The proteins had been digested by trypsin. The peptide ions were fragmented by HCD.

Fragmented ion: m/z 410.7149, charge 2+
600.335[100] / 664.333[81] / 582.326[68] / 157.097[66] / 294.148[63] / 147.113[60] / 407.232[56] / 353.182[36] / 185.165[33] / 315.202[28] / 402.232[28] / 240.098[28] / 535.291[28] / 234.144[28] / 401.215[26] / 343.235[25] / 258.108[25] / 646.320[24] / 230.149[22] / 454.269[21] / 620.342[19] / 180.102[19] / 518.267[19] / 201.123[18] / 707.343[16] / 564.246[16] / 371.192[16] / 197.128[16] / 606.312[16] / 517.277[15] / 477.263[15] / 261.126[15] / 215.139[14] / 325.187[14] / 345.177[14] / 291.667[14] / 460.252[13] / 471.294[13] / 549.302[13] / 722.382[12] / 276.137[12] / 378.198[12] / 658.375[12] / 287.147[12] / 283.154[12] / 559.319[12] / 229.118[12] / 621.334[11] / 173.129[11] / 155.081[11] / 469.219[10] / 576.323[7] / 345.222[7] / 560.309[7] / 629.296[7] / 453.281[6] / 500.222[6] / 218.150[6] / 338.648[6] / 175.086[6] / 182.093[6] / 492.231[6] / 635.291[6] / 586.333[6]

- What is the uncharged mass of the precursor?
  The m/z less the proton mass (1.00728), all multiplied by 2, is 819.415 Da.

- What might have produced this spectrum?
  1. GVEQLM[+15.9949]K: 0.99

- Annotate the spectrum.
  147.113 y1, 157.097 b2, 230.149 y2-CH4SO, 276.137 y2-H2O, 294.148 y2, 343.235 y3-CH4SO, 353.182 int EQL-H2O, 371.192 int EQL, 407.232 y3, 471.294 y4-CH4SO, 517.277 y4-H2O, 518.267 y4-NH3, 535.291 y4, 600.335 y5-CH4SO, 646.320 y5-H2O, 664.333 y5

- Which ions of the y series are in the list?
  y1, y2, y3, y4 and y5.